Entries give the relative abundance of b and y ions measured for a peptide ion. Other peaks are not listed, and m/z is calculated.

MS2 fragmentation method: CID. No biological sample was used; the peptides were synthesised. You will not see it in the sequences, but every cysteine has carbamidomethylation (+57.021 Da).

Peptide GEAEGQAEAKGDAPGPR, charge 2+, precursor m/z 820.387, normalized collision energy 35
258.11: 2.1 "b3"
272.17: 1.5 "y2"
329.19: 1.9 "y3"
387.15: 1.9 "b4"
399.22: 0.4 "y8(2+)"
426.25: 16.0 "y4"
434.74: 0.6 "y9(2+)"
444.17: 0.7 "b5"
486.23: 0.1 "b10(2+)"
497.28: 100.0 "y5"
499.26: 0.8 "y10(2+)"
534.78: 2.3 "y11(2+)"
572.23: 2.8 "b6"
572.25: 2.8 "b12(2+)"
598.80: 1.9 "y12(2+)"
612.31: 4.7 "y6"
627.32: 32.4 "y13(2+)"
643.27: 4.6 "b7"
656.29: 0.3 "b14(2+)"
669.33: 41.1 "y7"
684.80: 0.1 "b15(2+)"
691.84: 11.8 "y14(2+)"
727.36: 46.7 "y15(2+)"
733.33: 0.2 "b16(2+)"
772.31: 6.6 "b8"
791.88: 1.7 "y16(2+)"
797.43: 21.6 "y8"
843.35: 6.6 "b9"
868.46: 32.6 "y9"
971.44: 4.3 "b10"
997.51: 25.4 "y10"
1028.46: 3.7 "b11"
1068.54: 31.7 "y11"
1143.49: 73.9 "b12"
1196.60: 3.6 "y12"
1214.53: 10.2 "b13"
1253.62: 9.2 "y13"
1311.58: 0.6 "b14"
1368.60: 1.0 "b15"
1382.67: 1.6 "y14"
1453.70: 0.4 "y15"
1465.66: 0.7 "b16"

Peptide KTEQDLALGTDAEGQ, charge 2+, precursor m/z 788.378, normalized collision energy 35
230.15: 0.2 "b2"
333.14: 2.8 "y3"
359.19: 1.6 "b3"
404.18: 3.7 "y4"
450.25: 0.1 "b8(2+)"
478.76: 0.3 "b9(2+)"
487.25: 2.3 "b4"
519.20: 8.6 "y5"
529.28: 1.2 "b10(2+)"
602.28: 10.6 "b5"
620.25: 6.0 "y6"
622.31: 1.6 "b12(2+)"
677.27: 68.3 "y7"
686.83: 6.2 "b13(2+)"
715.34: 44.5 "b14(2+)"
715.36: 44.5 "b6"
786.40: 0.1 "b7"
861.39: 31.7 "y9"
899.48: 100.0 "b8"
956.50: 10.2 "b9"
974.48: 5.4 "y10"
1057.55: 19.5 "b10"
1089.51: 3.0 "y11"
1172.58: 7.7 "b11"
1217.56: 1.3 "y12"
1243.62: 10.9 "b12"
1346.61: 1.1 "y13"
1372.66: 19.7 "b13"
1429.68: 9.0 "b14"
1447.65: 0.4 "y14"

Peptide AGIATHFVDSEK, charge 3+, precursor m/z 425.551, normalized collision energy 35
129.07: 2.7 "b2"
147.11: 0.4 "y1"
242.15: 10.7 "b3"
276.15: 0.9 "b6(2+)"
276.16: 0.9 "y2"
289.15: 0.2 "y5(2+)"
313.19: 4.5 "b4"
349.68: 0.4 "b7(2+)"
363.19: 5.1 "y3"
399.22: 2.2 "b8(2+)"
414.23: 0.3 "b5"
431.21: 3.6 "y7(2+)"
456.73: 1.6 "b9(2+)"
478.21: 5.4 "y4"
481.73: 24.4 "y8(2+)"
500.25: 0.7 "b10(2+)"
517.25: 100.0 "y9(2+)"
551.29: 2.0 "b6"
564.77: 7.0 "b11(2+)"
573.79: 90.9 "y10(2+)"
577.28: 1.9 "y5"
602.30: 47.7 "y11(2+)"
698.36: 0.2 "b7"
724.35: 2.7 "y6"
797.43: 0.1 "b8"
861.41: 0.5 "y7"
912.46: 0.1 "b9"
962.46: 0.1 "y8"
1033.49: 0.1 "y9"

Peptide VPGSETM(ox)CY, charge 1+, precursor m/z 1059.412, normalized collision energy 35
341.18: 1.0 "b4"
342.11: 10.4 "y2"
470.22: 12.6 "b5"
489.15: 11.5 "y3"
571.27: 10.5 "b6"
590.19: 15.7 "y4"
718.31: 24.0 "b7"
719.24: 2.9 "y5"
806.27: 4.5 "y6"
863.29: 19.3 "y7"
878.34: 37.2 "b8"
960.34: 100.0 "y8"

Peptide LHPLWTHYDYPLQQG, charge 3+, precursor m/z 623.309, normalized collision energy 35
204.10: 4.8 "y2"
231.15: 0.2 "b4(2+)"
251.15: 2.4 "b2"
324.19: 0.6 "b5(2+)"
332.16: 1.8 "y3"
348.20: 0.2 "b3"
443.24: 3.8 "b7(2+)"
445.24: 5.5 "y4"
461.29: 0.9 "b4"
542.29: 4.8 "y5"
582.29: 1.4 "b9(2+)"
611.28: 1.1 "y10(2+)"
647.37: 0.5 "b5"
663.82: 22.9 "b10(2+)"
704.32: 1.0 "y11(2+)"
705.36: 0.5 "y6"
712.34: 5.2 "b11(2+)"
748.41: 0.6 "b6"
760.86: 1.4 "y12(2+)"
768.89: 48.6 "b12(2+)"
809.39: 5.5 "y13(2+)"
820.38: 0.7 "y7"
832.91: 100.0 "b13(2+)"
885.47: 0.8 "b7"
983.45: 0.3 "y8"
1048.54: 0.3 "b8"
1120.51: 0.1 "y9"
1163.56: 0.2 "b9"
1221.55: 0.1 "y10"
1326.63: 1.0 "b10"